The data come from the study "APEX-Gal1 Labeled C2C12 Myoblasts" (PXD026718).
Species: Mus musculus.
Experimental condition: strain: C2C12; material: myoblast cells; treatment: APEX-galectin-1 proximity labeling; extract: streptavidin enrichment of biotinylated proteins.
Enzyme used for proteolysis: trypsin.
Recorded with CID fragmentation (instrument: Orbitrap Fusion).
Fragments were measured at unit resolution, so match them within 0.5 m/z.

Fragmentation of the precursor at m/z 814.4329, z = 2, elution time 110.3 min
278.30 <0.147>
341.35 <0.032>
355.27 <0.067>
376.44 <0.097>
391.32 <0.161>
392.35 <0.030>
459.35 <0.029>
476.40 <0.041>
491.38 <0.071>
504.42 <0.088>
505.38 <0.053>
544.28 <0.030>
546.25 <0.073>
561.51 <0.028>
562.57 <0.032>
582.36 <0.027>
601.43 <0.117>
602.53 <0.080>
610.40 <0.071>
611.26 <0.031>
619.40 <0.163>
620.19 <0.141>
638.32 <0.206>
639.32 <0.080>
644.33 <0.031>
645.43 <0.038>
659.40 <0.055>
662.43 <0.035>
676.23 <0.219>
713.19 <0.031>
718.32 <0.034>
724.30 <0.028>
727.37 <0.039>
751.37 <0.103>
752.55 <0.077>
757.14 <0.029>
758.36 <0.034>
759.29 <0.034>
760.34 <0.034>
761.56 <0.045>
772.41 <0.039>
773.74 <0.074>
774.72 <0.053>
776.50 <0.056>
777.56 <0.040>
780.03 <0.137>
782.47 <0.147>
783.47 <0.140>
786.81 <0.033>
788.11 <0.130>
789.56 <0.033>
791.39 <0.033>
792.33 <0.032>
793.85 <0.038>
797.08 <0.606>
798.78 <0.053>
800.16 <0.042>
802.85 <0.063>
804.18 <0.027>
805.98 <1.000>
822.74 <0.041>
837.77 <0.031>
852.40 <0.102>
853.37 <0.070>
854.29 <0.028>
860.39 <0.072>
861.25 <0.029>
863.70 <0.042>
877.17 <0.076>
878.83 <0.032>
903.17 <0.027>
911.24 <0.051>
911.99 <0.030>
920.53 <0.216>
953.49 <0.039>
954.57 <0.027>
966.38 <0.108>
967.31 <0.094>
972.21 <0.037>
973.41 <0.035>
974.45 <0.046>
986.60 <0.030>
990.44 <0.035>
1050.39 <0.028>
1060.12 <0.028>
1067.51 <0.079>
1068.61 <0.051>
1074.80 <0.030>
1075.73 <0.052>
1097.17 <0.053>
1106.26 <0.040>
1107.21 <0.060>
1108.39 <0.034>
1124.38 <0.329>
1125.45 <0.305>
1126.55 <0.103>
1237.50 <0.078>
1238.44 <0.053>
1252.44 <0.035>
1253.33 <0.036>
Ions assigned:
- 278.30: b2
- 376.44: y1
- 391.32: b3
- 392.35: b3 M+1
- 491.38: y2
- 504.42: b4
- 544.28: b5-NH3
- 619.40: y9++
- 638.32: y3
- 639.32: y3 M+1
- 644.33: b6-H2O
- 662.43: b6
- 676.23: y10++
- 751.37: y4
- 758.36: b7-H2O
- 759.29: b7-NH3
- 776.50: b7
- 852.40: y5
- 853.37: y5 M+1
- 860.39: b8-NH3
- 861.25: b8-NH3 M+1
- 966.38: y6
- 990.44: b9
- 1067.51: y7
- 1068.61: y7 M+1
- 1124.38: y8
- 1252.44: b11
Peptide: YNILGTNTIM[+15.9949]DK[+229.1629], 0.99
Molecular formula: C68[13C]4H119N16[15N]O23S
Calculated mass: 1626.8490 Da
Mass error: +1.4 ppm
Cleavages seen: 10 of 11
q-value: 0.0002
Taxon: Mus musculus
Order not shown by the fragments: Y1-N2